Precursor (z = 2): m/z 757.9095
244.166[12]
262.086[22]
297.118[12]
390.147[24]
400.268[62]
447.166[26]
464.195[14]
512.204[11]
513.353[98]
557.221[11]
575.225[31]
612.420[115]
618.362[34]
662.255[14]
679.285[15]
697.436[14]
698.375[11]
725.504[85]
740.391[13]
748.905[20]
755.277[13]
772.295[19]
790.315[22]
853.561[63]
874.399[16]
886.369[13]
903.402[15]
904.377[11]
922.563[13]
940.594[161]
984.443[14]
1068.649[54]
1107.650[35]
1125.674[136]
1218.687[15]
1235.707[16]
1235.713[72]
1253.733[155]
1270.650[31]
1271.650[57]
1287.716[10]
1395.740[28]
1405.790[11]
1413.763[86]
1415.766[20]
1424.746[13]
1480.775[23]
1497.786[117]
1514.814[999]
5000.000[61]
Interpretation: TC[Carbamidomethyl]QGQSQLVLRPK (very strong, 99%)
Formula: C63H111N21O20S
Theoretical neutral mass: 1513.8035 Da
Intensity explained: 81%
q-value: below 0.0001
Measured neutral mass: 1513.804 Da
Matched peaks: 244.166 [y2]; 262.086 [b2]; 390.147 [b3]; 400.268 [y3]; 447.166 [b4]; 513.353 [y4]; 575.225 [b5]; 612.420 [y5]; 618.362 [y11-H2O^2+]; 662.255 [b6]; 698.375 [y12-H2O^2+]; 725.504 [y6]; 748.905 [parent-H2O^2+]; 790.315 [b7]; 853.561 [y7]; 886.369 [b8-NH3]; 903.402 [b8]; 940.594 [y8]; 1068.649 [y9]; 1125.674 [y10]; 1235.713 [y11-H2O]; 1253.733 [y11]; 1271.650 [b11]; 1413.763 [y12]; 1514.814 [parent]

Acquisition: Sampled organism(s): Adineta vaga. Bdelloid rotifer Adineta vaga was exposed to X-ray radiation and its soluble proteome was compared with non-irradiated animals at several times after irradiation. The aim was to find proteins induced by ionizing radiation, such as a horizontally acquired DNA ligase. Recorded for this sample: material: whole animal soluble protein extract. The protein sample was treated with trypsin for digestion. Data were collected on timsTOF Pro.